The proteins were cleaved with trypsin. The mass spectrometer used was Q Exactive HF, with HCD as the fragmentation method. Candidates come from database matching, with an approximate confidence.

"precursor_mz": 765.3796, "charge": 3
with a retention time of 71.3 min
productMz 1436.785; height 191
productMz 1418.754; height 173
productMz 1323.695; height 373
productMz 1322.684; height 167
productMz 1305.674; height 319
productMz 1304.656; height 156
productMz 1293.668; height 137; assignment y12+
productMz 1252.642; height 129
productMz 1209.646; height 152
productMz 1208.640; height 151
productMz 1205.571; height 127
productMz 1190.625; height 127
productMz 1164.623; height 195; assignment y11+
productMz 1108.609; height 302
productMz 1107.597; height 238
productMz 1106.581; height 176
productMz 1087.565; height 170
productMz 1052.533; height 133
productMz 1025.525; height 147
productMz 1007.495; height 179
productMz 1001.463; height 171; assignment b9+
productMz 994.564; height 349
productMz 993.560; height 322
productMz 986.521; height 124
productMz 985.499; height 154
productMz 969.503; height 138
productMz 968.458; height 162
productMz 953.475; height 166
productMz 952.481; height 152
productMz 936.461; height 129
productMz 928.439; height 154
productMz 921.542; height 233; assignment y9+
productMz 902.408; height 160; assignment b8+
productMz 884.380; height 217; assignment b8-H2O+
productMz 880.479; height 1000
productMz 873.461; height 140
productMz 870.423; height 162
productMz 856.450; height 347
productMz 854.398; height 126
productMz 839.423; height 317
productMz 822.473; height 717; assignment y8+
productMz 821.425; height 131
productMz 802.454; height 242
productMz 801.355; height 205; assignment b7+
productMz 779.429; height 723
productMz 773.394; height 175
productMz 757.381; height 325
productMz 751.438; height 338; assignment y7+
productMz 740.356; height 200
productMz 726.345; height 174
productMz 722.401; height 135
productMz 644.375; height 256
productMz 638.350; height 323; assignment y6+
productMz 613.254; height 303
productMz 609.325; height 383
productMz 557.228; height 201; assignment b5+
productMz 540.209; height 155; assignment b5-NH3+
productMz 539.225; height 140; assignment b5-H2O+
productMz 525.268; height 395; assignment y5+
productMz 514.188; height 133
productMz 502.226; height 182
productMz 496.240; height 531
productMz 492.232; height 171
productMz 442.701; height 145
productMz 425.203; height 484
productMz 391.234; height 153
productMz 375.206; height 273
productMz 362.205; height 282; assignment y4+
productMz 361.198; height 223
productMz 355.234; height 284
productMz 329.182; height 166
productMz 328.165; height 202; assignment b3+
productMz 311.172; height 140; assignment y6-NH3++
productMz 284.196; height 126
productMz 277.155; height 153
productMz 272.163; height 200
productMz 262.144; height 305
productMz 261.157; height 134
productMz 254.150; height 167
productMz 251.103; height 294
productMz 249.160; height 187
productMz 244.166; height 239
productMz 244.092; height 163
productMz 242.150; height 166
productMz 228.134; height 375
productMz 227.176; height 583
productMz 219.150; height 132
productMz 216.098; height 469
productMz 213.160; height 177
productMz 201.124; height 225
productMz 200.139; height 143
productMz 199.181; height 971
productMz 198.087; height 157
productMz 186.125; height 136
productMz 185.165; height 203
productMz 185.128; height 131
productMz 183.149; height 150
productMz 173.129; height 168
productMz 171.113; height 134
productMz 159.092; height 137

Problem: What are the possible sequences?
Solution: QAQNDPFTVEDQVAIIYAGSK
Confidence in the match: 99%
Another precursor seems to contribute: LLQSSNNVLNTNLTGLLAYDK (3+), giving 227.176 [b2+], 355.234 [b3+], 425.203 [y3+], 496.240 [y4+], 609.325 [y5+], 757.381 [b7+], 779.429 [y7+], 856.450 [b8+], 880.479 [y8+], 993.560 [y9+]